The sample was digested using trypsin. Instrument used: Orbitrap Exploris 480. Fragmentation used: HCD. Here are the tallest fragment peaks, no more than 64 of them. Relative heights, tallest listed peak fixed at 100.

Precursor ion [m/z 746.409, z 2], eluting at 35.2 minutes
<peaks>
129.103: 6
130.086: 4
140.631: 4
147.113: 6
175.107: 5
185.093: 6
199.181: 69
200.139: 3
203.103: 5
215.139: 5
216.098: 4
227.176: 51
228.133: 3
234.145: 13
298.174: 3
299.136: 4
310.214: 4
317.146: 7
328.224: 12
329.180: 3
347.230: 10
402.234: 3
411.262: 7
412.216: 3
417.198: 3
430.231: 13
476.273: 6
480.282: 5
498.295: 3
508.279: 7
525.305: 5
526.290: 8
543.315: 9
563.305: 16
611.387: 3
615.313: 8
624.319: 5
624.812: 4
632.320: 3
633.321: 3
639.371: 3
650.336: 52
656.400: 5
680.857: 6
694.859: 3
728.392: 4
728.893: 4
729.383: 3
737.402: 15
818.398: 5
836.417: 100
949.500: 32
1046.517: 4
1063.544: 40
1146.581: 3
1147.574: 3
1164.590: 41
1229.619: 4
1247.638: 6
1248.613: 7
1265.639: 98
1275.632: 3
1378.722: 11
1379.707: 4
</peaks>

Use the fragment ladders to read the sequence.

The uncharged mass of the precursor at m/z 746.409 (2+) is 1490.803 Da.

y-ion ladder, read starting at the C-terminus, from H2O plus a proton (19.018):
y1 147.113: +128.095 = K
y2 234.145: +87.032 = S
y3 347.230: +113.085 = L/I
y4 476.273: +129.043 = E
y5 563.305: +87.032 = S
y6 650.336: +87.031 = S
y7 836.417: +186.081 = W
y8 949.500: +113.083 = L/I
y9 1063.544: +114.044 = N
y10 1164.590: +101.046 = T
y11 1265.639: +101.049 = T
y12 1378.722: +113.083 = L/I
Going from the last y ion to the whole peptide (MH+): 113.09 = L/I

b ladder as read from the N-terminus, with a proton (1.007) as the base:
b2 227.176: +226.169 = possibly L/I + L/I
b3 328.224: +101.048 = T
b5 543.315: +215.091 = a mass that would fit N + T, or Q + S
b6 656.400: +113.085 = L/I

Match = ILTTNLWSSELSK, mass (calc.) = 1490.798 Da. The steps do not tell L from I, so the letters chosen there are not shown by the ladders.

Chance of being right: 99%
What each peak is:
y1+ 147.113
y2+ 234.145
y3+ 347.230
y4+ 476.273
y5+ 563.305
y6+ 650.336
y7+ 836.417
y8+ 949.500
y9+ 1063.544
y10+ 1164.590
y11+ 1265.639
y11++ 633.321
y12+ 1378.722
b2+ 227.176
b3+ 328.224
b5+ 543.315
b6+ 656.400
y1-H2O+ 129.103
y1-NH3+ 130.086
y6-H2O+ 632.320
y9-NH3+ 1046.517
y10-H2O+ 1146.581
y10-NH3+ 1147.574
y11-H2O+ 1247.638
y11-NH3+ 1248.613
y11-H2O++ 624.319
y11-NH3++ 624.812
y12-H2O++ 680.857
b3-H2O+ 310.214
b4-H2O+ 411.262
b5-H2O+ 525.305
b5-NH3+ 526.290
b6-NH3+ 639.371
a2+ 199.181
precursor-H2O++ 737.402
internal TT-CO 175.107
internal TT-H2O 185.093
internal NL-CO 200.139
internal TT 203.103
internal LT 215.139
internal TN 216.098
internal NL 228.133
internal TTN-H2O 299.136
internal TTN 317.146
internal TNL 329.180
internal SSEL 417.198
internal LTTN 430.231